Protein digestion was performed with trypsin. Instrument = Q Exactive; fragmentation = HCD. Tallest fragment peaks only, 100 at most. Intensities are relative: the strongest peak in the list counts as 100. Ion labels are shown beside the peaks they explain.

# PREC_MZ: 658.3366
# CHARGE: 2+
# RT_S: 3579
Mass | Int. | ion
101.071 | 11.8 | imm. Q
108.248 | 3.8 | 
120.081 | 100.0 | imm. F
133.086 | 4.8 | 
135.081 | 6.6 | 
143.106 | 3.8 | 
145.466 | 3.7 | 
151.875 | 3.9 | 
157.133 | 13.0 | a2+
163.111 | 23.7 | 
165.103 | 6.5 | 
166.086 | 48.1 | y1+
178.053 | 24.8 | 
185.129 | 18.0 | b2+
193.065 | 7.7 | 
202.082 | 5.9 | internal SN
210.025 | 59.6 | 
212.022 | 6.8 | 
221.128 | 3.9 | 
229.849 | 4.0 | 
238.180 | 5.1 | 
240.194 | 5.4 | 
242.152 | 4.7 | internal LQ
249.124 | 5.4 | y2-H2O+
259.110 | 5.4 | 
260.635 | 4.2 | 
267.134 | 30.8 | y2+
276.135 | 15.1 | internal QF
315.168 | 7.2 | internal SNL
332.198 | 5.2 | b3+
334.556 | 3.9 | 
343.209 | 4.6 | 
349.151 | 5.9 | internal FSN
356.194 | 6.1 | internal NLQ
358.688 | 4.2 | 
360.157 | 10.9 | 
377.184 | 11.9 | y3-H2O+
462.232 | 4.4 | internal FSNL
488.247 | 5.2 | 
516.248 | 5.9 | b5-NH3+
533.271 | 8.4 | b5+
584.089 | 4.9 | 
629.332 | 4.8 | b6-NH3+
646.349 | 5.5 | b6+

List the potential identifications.
  LAFSNLQFQTF (prob. 99%)

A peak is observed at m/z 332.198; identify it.
Ion: b3+. m/z: 332.198. Corresponds to the first 3 residues (LAF), charge 1+.

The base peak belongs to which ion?
The ion imm. F accounts for m/z 120.081: the immonium ion of phenylalanine.

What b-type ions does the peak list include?
b2, b3, b5 and b6.

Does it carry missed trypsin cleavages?
Zero.